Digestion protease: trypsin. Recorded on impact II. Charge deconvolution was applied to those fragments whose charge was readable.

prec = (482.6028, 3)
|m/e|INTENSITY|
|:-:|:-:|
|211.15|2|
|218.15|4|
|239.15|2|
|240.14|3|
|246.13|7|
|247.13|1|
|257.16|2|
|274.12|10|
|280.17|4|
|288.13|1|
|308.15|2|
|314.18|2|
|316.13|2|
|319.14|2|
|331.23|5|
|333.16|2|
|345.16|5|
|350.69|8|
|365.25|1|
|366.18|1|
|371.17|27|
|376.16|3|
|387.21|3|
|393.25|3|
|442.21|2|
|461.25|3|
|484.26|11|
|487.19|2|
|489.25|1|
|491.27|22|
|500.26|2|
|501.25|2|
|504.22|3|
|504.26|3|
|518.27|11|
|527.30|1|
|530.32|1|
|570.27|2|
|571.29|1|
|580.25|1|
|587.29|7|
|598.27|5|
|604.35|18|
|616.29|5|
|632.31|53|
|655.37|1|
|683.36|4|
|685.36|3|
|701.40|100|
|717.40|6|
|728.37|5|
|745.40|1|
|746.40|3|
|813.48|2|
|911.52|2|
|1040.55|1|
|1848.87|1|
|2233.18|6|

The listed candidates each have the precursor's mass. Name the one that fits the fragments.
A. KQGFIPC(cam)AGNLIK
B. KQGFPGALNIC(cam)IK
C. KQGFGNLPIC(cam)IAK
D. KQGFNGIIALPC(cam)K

C

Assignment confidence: very strong
Fragment matches: int. LP = 211.15, y2 = 218.15, b2-H2O = 239.15, b2-NH3 = 240.14, int. IC(cam)-CO = 246.13, b2 = 257.16, int. IC(cam) = 274.12, b6-NH3²⁺ = 308.15, b3 = 314.18, int. FGN = 319.14, y3 = 331.23, int. QGF = 333.16, int. C(cam)IA = 345.16, int. PIC(cam) = 371.17, int. GFGN = 376.16, int. IC(cam)I = 387.21, b4 = 461.25, int. LPIC(cam) = 484.26, y4 = 491.27, b5-H2O = 500.26, b5-NH3 = 501.25, b5 = 518.27, y5 = 604.35, b6 = 632.31, y6 = 701.40, a7 = 717.40, b7-NH3 = 728.37, b7 = 745.40